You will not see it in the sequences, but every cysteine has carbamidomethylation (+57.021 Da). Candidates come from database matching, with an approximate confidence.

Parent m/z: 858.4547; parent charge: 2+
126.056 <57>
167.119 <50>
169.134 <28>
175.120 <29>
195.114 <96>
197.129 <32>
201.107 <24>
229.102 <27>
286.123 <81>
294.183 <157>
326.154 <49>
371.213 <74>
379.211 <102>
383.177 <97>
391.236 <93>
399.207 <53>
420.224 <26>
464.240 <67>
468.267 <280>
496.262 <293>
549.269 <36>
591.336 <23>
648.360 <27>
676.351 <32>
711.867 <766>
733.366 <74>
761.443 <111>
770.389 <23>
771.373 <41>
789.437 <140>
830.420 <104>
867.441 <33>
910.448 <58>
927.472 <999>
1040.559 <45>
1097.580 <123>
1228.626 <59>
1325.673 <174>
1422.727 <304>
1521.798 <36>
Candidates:
  PPVPPMGLPPPQEFGR: 99%
Monoisotopic mass: 1714.8865 Da; Precursor error: +4.9 ppm; Taxon: Homo sapiens; Order not shown by the fragments: P11-E13, F14-G15
Fragment assignments: a(2)+ at 167.119, internal-PV-CO at 169.134, y(1)+ at 175.120, b(2)+ at 195.114, internal-PV at 197.129, internal-PM-CO at 201.107, internal-PM at 229.102, internal-PMG at 286.123, b(3)+ at 294.183, internal-PPM at 326.154, y(3)+ at 379.211, internal-PPMG at 383.177, b(4)+ at 391.236, internal-PMGL at 399.207, internal-PPPQ at 420.224, y(8)++ at 464.240, internal-PPMGL at 496.262, internal-PPPQE at 549.269, a(7)+ at 648.360, b(7)+ at 676.351, y(13)++ at 711.867, y(6)+ at 733.366, a(8)+ at 761.443, b(8)+ at 789.437, y(7)+ at 830.420, y(8)-NH3+ at 910.448, y(8)+ at 927.472, y(9)+ at 1040.559, y(10)+ at 1097.580, y(11)+ at 1228.626, y(12)+ at 1325.673, y(13)+ at 1422.727, y(14)+ at 1521.798

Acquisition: The sample was taken from Homo sapiens. Fragmentation technique: HCD.